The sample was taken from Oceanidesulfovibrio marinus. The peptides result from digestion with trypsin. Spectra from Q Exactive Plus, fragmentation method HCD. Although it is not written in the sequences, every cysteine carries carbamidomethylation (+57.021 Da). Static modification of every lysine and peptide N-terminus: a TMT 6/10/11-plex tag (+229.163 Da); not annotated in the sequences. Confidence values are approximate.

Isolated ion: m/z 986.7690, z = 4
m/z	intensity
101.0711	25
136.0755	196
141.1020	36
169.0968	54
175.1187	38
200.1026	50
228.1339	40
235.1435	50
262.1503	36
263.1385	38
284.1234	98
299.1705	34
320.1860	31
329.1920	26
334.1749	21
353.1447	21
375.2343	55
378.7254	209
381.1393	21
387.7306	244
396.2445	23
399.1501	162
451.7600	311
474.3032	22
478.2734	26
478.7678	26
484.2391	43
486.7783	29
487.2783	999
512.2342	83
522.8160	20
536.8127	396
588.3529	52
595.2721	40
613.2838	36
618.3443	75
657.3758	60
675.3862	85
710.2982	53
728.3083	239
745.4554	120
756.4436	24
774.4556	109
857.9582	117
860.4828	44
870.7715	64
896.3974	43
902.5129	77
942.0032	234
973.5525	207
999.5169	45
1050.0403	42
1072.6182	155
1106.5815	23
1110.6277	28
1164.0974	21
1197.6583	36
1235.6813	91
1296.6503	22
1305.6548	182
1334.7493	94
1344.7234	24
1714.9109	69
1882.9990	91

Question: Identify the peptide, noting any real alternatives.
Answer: GSITSVQAVYVPADDLTDPAPATTFSHLDGTLVLSR
Confidence: 98%

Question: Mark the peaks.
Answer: 101.0711 = imm Q, 136.0755 = imm Y, 141.1020 = int PA-CO, 169.0968 = int PA, 175.1187 = y1, 200.1026 = int QA, 228.1339 = int VQ, 235.1435 = int VY-CO, 262.1503 = y2, 263.1385 = int VY, 284.1234 = int PAD, 299.1705 = int VQA, 334.1749 = int AVY, 375.2343 = y3, 399.1501 = int PADD, 474.3032 = y4, 512.2342 = int PADDL, 588.3529 = b4, 613.2838 = int PADDLT, 657.3758 = b5-H2O, 675.3862 = b5, 745.4554 = y7, 756.4436 = b6-H2O, 774.4556 = b6, 857.9582 = y16 2+, 860.4828 = y8, 870.7715 = y25 3+, 902.5129 = b7, 942.0032 = y18 2+, 973.5525 = b8, 999.5169 = y19 2+, 1050.0403 = y20 2+, 1072.6182 = b9, 1106.5815 = y21 2+, 1110.6277 = y10, 1164.0974 = y22 2+, 1197.6583 = y11, 1235.6813 = b10, 1296.6503 = y25-H2O 2+, 1305.6548 = y25 2+, 1334.7493 = b11, 1344.7234 = y12, 1714.9109 = y16, 1882.9990 = y18

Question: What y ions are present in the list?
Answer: y1, y2, y3, y4, y7, y8, y10, y11, y12, y16, y18, y19, y20, y21, y22 and y25.

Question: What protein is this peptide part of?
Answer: ATP synthase subunit beta (atpD, A0A6P1ZNR4), residues 296 to 331.

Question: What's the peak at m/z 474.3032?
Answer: The peak at m/z 474.3032 belongs to y4, i.e. the last 4 residues (VLSR), charge 1+.